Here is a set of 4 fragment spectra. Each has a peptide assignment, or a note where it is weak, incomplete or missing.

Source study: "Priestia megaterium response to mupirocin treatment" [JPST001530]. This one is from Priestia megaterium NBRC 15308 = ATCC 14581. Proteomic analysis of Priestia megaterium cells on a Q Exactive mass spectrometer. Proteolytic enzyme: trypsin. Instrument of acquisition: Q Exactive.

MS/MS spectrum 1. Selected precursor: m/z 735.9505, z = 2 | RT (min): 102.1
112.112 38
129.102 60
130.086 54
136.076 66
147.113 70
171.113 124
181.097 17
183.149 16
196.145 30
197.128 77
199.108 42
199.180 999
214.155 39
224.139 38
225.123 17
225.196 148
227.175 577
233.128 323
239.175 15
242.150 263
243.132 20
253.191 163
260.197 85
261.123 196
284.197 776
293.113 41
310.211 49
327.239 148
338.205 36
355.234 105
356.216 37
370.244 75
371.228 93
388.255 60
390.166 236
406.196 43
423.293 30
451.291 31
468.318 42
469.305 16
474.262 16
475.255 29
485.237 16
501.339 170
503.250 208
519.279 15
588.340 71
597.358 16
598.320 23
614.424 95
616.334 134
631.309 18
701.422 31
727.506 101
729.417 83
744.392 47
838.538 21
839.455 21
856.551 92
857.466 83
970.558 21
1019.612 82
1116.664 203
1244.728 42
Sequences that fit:
  LLGAPYELLLQIK	tentative
  LLGAPYELLIQIK	tentative
Interpreted peaks (first sequence): 129.102 -> y1-H2O | 130.086 -> y1-NH3 | 136.076 -> imm Y | 147.113 -> y1 | 171.113 -> internal LG | 199.180 -> a2 | 214.155 -> internal LQ-CO | 225.123 -> internal EL-H2O | 227.175 -> b2 | 233.128 -> internal PY-CO | 242.150 -> internal LQ | 243.132 -> internal EL | 260.197 -> y2 | 261.123 -> internal PY | 284.197 -> b3 | 293.113 -> internal YE | 327.239 -> a4 | 338.205 -> internal ELL-H2O | 355.234 -> b4 | 356.216 -> internal ELL | 370.244 -> y3-H2O | 371.228 -> y3-NH3 | 388.255 -> y3 | 390.166 -> internal PYE | 406.196 -> internal YEL | 468.318 -> internal LLLQ | 469.305 -> internal ELLL | 501.339 -> y4 | 503.250 -> internal PYEL | 519.279 -> internal YELL | 614.424 -> y5 | 616.334 -> internal PYELL | 727.506 -> y6 | 729.417 -> internal PYELLL | 744.392 -> b7 | 838.538 -> y7-H2O | 856.551 -> y7 | 970.558 -> b9 | 1019.612 -> y8 | 1116.664 -> y9 | 1244.728 -> y11

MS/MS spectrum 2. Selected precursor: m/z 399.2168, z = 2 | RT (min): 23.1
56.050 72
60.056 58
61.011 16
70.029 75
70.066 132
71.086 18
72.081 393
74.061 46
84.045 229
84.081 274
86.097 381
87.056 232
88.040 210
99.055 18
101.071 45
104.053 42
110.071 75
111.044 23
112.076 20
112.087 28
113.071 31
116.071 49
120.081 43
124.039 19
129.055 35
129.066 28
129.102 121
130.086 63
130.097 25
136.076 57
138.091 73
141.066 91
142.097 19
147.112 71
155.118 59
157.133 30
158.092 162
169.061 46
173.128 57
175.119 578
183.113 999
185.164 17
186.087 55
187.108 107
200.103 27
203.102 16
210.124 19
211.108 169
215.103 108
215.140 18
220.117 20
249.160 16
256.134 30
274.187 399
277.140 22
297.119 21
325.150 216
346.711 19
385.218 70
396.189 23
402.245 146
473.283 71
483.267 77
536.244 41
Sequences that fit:
  (-17.03)-QVNAQVR	firm
Precursor error: -0.1 ppm; Protein's organism: Priestia megaterium
Interpreted peaks: 72.081 -> imm V | 84.045 -> a1 | 87.056 -> imm N | 101.071 -> imm Q | 112.087 -> imm R-NH3 | 158.092 -> y1-NH3 | 175.119 -> y1 | 183.113 -> a2 | 186.087 -> internal NA | 200.103 -> internal AQ | 211.108 -> b2 | 274.187 -> y2 | 325.150 -> b3 | 385.218 -> y3-NH3 | 396.189 -> b4 | 402.245 -> y3 | 473.283 -> y4

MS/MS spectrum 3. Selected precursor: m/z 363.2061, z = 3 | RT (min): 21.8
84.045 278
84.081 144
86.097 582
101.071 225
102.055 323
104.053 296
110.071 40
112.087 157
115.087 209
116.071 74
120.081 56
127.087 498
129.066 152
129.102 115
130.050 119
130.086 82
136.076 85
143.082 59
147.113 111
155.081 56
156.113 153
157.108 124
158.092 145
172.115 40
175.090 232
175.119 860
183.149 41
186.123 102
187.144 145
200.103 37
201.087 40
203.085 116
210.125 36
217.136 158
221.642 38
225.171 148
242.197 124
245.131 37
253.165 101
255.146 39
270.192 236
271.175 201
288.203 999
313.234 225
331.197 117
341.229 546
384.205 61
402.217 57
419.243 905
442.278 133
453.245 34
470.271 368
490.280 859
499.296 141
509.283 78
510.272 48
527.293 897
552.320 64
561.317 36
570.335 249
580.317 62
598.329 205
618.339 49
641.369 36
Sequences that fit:
  RIAEGAAMLR	firm
Precursor error: -0.3 ppm; Protein's organism: Priestia megaterium
Interpreted peaks: 84.045 -> imm E-H2O | 86.097 -> imm L/I | 101.071 -> internal GA-CO | 102.055 -> imm E | 104.053 -> imm M | 112.087 -> imm R-NH3 | 115.087 -> internal AA-CO | 127.087 -> b2-NH3^2 | 129.066 -> internal GA | 143.082 -> internal AA | 157.108 -> y1-H2O | 158.092 -> y1-NH3 | 175.090 -> internal AM-CO | 175.119 -> y1 | 200.103 -> internal GAA | 201.087 -> internal AE | 203.085 -> internal AM | 210.125 -> y3^2 | 217.136 -> internal ML-CO | 242.197 -> a2 | 245.131 -> internal ML | 253.165 -> b2-NH3 | 255.146 -> b5-H2O^2 | 270.192 -> b2 | 271.175 -> y2-NH3 | 288.203 -> y2 | 313.234 -> a3 | 341.229 -> b3 | 402.217 -> y3-NH3 | 419.243 -> y3 | 442.278 -> a4 | 453.245 -> b4-NH3 | 470.271 -> b4 | 490.280 -> y4 | 499.296 -> a5 | 509.283 -> b5-H2O | 527.293 -> b5 | 561.317 -> y5 | 570.335 -> a6 | 580.317 -> b6-H2O | 598.329 -> b6 | 618.339 -> y6

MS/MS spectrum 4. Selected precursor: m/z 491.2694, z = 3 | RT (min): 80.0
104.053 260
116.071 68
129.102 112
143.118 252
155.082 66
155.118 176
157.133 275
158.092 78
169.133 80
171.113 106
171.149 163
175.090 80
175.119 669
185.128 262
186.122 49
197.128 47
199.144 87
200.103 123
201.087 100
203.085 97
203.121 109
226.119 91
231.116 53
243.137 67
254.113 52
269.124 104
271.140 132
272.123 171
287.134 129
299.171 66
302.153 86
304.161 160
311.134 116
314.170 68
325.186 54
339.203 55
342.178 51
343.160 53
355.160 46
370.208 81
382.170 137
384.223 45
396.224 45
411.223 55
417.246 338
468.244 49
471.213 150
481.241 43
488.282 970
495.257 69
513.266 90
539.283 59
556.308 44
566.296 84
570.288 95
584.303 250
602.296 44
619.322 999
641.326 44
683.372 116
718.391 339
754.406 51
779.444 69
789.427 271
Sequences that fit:
  IAEAAGAVAVMALER	firm
Precursor error: -0.1 ppm; Protein's organism: Priestia megaterium
Interpreted peaks: 104.053 -> imm M | 143.118 -> internal AV-CO | 157.133 -> a2 | 158.092 -> y1-NH3 | 171.113 -> internal AV | 175.090 -> internal MA-CO | 175.119 -> y1 | 185.128 -> b2 | 200.103 -> internal AAG | 201.087 -> internal AE | 203.085 -> internal MA | 203.121 -> internal VM-CO | 231.116 -> internal VM | 254.113 -> internal AEA-H2O | 271.140 -> internal AAGA | 272.123 -> internal AEA | 287.134 -> y2-NH3 | 299.171 -> internal AGAV | 302.153 -> internal AVM | 304.161 -> y2 | 314.170 -> b3 | 343.160 -> internal AEAA | 417.246 -> y3 | 488.282 -> y4 | 495.257 -> b6-H2O | 513.266 -> b6 | 556.308 -> a7 | 566.296 -> b7-H2O | 584.303 -> b7 | 602.296 -> y5-NH3 | 619.322 -> y5 | 683.372 -> b8 | 718.391 -> y6 | 754.406 -> b9 | 789.427 -> y7